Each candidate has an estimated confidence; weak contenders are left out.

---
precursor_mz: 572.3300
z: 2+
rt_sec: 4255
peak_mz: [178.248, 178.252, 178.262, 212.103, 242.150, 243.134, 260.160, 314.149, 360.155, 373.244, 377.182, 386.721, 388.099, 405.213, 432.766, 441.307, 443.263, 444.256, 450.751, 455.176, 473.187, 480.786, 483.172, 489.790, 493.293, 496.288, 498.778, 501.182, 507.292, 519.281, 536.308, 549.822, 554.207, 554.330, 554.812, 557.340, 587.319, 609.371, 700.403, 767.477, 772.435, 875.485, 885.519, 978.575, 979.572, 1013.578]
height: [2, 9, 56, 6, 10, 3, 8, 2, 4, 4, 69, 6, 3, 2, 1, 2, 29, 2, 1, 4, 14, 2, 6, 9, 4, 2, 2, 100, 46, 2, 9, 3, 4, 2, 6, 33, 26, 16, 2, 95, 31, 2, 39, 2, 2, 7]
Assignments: 360.155 = y3-NH3, 377.182 = y3, 432.766 = b8 2+, 444.256 = b4, 480.786 = b9-H2O 2+, 489.790 = b9 2+, 557.340 = b5, 587.319 = y5, 700.403 = y6, 767.477 = b7, 978.575 = b9, 979.572 = b9 iso1
Shortlist:
1) SRISLPLPNF, 99%
Calculated mass: 1142.6448 Da
Precursor error: +0.6 ppm
Share of listed intensity explained: 36%
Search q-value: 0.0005
Source protein: Vimentin (VIM, P08670)
Protein's organism: Homo sapiens
Measured neutral mass: 1142.645 Da
Order not fixed by the main ion series: S1-S4, P6-L7
Another precursor seems to contribute: RLPEIYIQL (2+), giving 260.160 = y2, 373.244 = y3, 496.288 = b4, 536.308 = y4, 609.371 = b5, 772.435 = b6, 875.485 = y7, 885.519 = b7, 1013.578 = b8

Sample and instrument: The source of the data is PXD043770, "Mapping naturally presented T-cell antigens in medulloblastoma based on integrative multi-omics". The sample analysed here came from Homo sapiens. The sample: material: brain tumor tissue; clinical group: medulloblastoma; extract: HLA class I immunoprecipitation (W6/32). Undigested sample; no protease applied. The peptide ions were fragmented by CID; the mass spectrometer was Orbitrap Fusion Lumos.